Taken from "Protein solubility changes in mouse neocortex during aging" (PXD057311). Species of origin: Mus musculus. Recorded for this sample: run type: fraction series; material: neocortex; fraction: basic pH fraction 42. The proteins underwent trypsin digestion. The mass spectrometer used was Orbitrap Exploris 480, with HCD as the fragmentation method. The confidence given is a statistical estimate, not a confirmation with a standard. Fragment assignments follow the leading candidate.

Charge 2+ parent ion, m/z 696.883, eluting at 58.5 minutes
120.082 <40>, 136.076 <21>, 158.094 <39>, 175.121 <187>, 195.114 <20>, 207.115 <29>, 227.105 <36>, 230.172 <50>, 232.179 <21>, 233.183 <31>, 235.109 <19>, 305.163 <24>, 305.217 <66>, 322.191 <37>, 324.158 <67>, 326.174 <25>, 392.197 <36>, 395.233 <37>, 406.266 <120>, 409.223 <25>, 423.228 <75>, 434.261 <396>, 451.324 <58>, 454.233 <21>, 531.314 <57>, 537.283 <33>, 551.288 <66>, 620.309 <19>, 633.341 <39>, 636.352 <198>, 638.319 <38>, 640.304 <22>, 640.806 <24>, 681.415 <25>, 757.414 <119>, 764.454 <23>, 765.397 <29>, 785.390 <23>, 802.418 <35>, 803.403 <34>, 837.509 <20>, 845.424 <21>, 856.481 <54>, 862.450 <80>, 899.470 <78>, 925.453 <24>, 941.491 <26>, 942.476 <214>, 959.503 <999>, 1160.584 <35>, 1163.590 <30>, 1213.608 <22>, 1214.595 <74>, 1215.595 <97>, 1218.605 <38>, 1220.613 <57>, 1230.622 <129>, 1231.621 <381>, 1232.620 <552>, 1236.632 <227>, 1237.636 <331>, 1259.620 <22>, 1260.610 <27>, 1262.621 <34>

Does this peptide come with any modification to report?
Yes. Modification(s): a TMTpro tag on the N-terminus.

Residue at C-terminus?
Residue: arginine (R).

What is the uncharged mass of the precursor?
Computed: 1391.751 Da. Method: (m/z − 1.00728) × 2.

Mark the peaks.
120.082 -> immonium F, 158.094 -> y1-NH3, 175.121 -> y1, 195.114 -> int PP, 207.115 -> int SF-CO, 227.105 -> int PE, 235.109 -> int SF, 305.163 -> y2-NH3, 305.217 -> cleaved tag, 322.191 -> y2, 324.158 -> int PPE, 326.174 -> int PEV, 392.197 -> y3-NH3, 406.266 -> a1, 409.223 -> y3, 423.228 -> int PPEV, 434.261 -> b1, 454.233 -> int PEVQ, 531.314 -> b2, 537.283 -> y4, 551.288 -> int PPEVQ, 636.352 -> y5, 638.319 -> int PPEVQS, 757.414 -> b4, 765.397 -> y6, 845.424 -> y7-NH3, 856.481 -> b5, 862.450 -> y7, 941.491 -> y8-H2O, 942.476 -> y8-NH3, 959.503 -> y8

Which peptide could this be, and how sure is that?
[TMTpro]-EPPEVQSFR
P(correct): 0.99

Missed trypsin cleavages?
None were missed.

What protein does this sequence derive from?
Protein KIBRA (Wwc1, Q5SXA9), residues 1075 to 1083.

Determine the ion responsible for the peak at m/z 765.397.
It is y6 at m/z 765.397: the last 6 residues (EVQSFR), charge 1+.

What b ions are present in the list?
b1, b2, b4 and b5.